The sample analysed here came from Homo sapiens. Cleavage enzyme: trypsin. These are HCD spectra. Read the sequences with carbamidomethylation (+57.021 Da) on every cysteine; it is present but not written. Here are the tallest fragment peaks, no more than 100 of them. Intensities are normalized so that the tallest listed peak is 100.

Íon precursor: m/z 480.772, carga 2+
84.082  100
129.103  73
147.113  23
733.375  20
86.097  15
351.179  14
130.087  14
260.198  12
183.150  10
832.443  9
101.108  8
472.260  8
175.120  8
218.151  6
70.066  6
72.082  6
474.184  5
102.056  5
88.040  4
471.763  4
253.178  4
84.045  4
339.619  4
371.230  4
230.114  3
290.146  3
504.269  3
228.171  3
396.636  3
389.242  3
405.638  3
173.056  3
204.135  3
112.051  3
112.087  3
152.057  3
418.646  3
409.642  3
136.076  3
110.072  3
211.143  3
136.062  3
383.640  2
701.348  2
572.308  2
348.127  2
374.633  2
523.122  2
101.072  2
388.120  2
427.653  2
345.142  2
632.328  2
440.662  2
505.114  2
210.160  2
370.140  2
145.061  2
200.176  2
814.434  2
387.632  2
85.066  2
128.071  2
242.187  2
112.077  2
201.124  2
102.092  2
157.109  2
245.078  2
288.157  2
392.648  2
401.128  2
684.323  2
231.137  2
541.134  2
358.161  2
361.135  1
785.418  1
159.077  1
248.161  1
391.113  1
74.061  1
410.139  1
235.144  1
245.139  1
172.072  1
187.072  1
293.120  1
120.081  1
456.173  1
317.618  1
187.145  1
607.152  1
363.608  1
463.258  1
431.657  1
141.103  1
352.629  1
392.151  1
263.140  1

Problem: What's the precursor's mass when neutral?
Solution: By the relation M = (m/z − 1.00728) × 2, M is 959.529 Da.

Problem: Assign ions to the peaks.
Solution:
| m/z | ion |
|---|---|
| 72.08 | immonium V |
| 74.06 | immonium T |
| 84.05 | immonium E-H2O |
| 84.08 | immonium K-NH3 |
| 86.10 | immonium L/I |
| 88.04 | immonium D |
| 101.07 | immonium Q |
| 101.11 | a1 |
| 102.06 | immonium E |
| 129.10 | y1-H2O |
| 130.09 | y1-NH3 |
| 147.11 | y1 |
| 200.18 | a2 |
| 210.16 | b2-H2O |
| 211.14 | b2-NH3 |
| 228.17 | b2 |
| 242.19 | y2-H2O |
| 260.20 | y2 |
| 345.14 | internal TQD |
| 351.18 | b6++ |
| 358.16 | internal DEL |
| 371.23 | y3-H2O |
| 389.24 | y3 |
| 472.26 | p-NH3++ |
| 474.18 | internal TQDE |
| 504.27 | y4 |
| 572.31 | b5 |
| 632.33 | y5 |
| 684.32 | b6-NH3 |
| 701.35 | b6 |
| 733.38 | y6 |
| 814.43 | b7 |
| 832.44 | y7 |

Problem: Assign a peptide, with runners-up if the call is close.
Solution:
- KVTQDELK (very high)

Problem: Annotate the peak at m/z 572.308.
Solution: m/z 572.308, ion b5, the first 5 residues (KVTQD), charge 1+.